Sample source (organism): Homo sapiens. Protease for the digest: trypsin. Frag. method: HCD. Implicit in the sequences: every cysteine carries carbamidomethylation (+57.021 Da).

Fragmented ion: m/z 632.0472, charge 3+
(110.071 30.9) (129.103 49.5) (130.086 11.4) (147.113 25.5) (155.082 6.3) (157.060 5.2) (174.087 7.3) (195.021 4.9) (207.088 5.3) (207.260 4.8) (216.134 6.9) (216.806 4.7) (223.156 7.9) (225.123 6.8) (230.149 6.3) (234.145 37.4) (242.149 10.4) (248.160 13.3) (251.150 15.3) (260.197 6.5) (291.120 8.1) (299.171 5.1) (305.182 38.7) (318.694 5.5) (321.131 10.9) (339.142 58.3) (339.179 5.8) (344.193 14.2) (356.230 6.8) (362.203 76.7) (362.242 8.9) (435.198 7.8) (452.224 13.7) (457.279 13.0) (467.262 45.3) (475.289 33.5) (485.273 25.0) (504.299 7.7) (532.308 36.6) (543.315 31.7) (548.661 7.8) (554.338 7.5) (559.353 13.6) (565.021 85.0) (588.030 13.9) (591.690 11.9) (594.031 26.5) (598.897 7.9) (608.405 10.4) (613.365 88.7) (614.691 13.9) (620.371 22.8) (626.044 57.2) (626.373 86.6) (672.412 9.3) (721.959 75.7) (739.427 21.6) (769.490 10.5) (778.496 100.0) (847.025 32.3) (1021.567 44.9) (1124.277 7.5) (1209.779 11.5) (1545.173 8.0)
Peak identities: y1 +K at 147.11 | y2 +S at 234.15 | y3 +K at 362.24 | y12++ at 672.41 | y13++ +V at 721.96 | y14++ +I at 778.50 | y15++ +H at 847.03 | y15+++ at 565.02 | y16+++ +S at 594.03 | b3 +NSH at 339.14 | b4 +I at 452.22 | y1-H2O at 129.10 | y1-NH3 at 130.09 | y2-H2O at 216.13 | y11-H2O++ at 598.90 | y14-H2O++ at 769.49 | b3-H2O at 321.13 | b4-NH3 at 435.20 | a2 at 174.09 | precursor-H2O+++ at 626.04 | precursor-NH3+++ at 626.37 | int HI-CO at 223.16 | int HI at 251.15 | H immonium at 110.07
Rank 1: NSHIVEASIRAKLIKSK
Assignment confidence: high
Also possible: none
Modifications: none
Share of listed intensity explained: 52%
Bond coverage: 8 of 16
Protein: G protein-activated inward rectifier potassium channel 2 (KCNJ6, P48051)
Residues: 229-245
Organism: Homo sapiens